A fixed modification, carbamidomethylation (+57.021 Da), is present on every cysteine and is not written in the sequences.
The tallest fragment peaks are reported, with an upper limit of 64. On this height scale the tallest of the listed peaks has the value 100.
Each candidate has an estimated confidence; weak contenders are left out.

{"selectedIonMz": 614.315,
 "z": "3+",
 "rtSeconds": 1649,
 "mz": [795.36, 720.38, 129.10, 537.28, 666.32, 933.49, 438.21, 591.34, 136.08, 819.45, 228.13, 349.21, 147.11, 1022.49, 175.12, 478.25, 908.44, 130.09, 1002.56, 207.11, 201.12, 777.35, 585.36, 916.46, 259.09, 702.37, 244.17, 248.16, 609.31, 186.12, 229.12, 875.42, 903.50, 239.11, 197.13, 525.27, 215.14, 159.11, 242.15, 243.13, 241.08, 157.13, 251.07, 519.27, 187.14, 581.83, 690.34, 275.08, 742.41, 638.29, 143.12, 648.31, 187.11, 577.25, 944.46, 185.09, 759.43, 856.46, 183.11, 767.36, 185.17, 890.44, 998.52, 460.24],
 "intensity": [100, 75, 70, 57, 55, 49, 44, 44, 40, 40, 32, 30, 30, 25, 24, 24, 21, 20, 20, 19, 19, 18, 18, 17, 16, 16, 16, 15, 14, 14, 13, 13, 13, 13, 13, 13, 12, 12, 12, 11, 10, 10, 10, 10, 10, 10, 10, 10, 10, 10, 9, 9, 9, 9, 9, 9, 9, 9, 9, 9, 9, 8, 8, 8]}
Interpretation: HTQAVEELNVELETTK - 0.99
PTMs: none
Cleavages seen: 13 of 15
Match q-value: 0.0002
Observed mass: 1839.923 Da
Stretches of unproven order: H1-T2, Q3-A4
Peak annotations:
- 147.11: y1
- 248.16: y2
- 349.21: y3
- 478.25: y4
- 591.34: y5
- 720.38: y6
- 819.45: y7
- 933.49: y8
- 702.37: y12 2+
- 239.11: b2
- 438.21: b4
- 537.28: b5
- 666.32: b6
- 795.36: b7
- 908.44: b8
- 1022.49: b9
- 129.10: y1-H2O
- 130.09: y1-NH3
- 460.24: y4-H2O
- 916.46: y8-NH3
- 519.27: b5-H2O
- 648.31: b6-H2O
- 777.35: b7-H2O
- 890.44: b8-H2O
- 201.12: int(VE-CO)
- 215.14: int(EL-CO)
- 228.13: int(LN)
- 229.12: int(VE)
- 241.08: int(EE-H2O)
- 243.13: int(EL)
- 259.09: int(EE)

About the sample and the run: The sample was prepared from Pocillopora acuta. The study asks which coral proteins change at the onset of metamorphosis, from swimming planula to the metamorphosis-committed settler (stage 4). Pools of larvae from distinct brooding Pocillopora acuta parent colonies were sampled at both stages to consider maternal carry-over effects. Pools of 10 larvae extracted with TFA and neutralised with Tris, reduced (TCEP), alkylated (chloroacetamide), trypsin-digested and C18-desalted. NanoLC on CSH C18 with a 45 min gradient, Q Exactive HF, positive ESI, Top20 DDA. Sample details: material: whole larvae (pool of 10); time: planula larva. The digestion used trypsin. Mass spectrometer: Q Exactive HF. Fragmentation method: HCD.